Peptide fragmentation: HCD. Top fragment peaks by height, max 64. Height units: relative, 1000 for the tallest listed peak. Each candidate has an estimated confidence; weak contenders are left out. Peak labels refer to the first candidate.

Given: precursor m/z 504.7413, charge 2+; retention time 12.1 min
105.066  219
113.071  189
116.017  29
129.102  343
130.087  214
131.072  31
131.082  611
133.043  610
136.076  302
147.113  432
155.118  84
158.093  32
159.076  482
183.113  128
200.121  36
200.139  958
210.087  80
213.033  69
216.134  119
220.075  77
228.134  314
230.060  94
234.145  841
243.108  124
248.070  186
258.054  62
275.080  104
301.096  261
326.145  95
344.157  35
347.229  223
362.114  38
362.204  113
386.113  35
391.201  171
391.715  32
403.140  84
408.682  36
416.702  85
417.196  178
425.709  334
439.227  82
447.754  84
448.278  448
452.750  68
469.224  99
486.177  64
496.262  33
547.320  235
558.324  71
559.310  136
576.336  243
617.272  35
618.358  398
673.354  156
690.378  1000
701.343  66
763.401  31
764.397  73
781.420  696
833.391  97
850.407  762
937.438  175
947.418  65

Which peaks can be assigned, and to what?
147.113  y1 +K
234.145  y2 +S
347.229  y3 +L
448.278  y4 +T
576.336  y5 +Q
690.378  y6 +N
850.407  y7 +C[Carbamidomethyl]
425.709  y7(2+)
937.438  y8 +S
469.224  y8(2+)
159.076  b2 +AS
129.102  y1-H2O
130.087  y1-NH3
216.134  y2-H2O
558.324  y5-H2O
559.310  y5-NH3
673.354  y6-NH3
416.702  y7-H2O(2+)
417.196  y7-NH3(2+)
301.096  b3-H2O
131.082  a2
220.075  int. SC[Carbamidomethyl]-CO
230.060  int. SC[Carbamidomethyl]-H2O
243.108  int. NQ
248.070  int. SC[Carbamidomethyl]
275.080  int. C[Carbamidomethyl]N
326.145  int. NQT-H2O
344.157  int. NQT
362.114  int. SC[Carbamidomethyl]N
403.140  int. C[Carbamidomethyl]NQ
133.043  C(cam) immonium

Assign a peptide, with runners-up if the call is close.
ASC[Carbamidomethyl]NQTLSK
Chance of being right: 90%
Not ruled out: n/a

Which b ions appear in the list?
b2.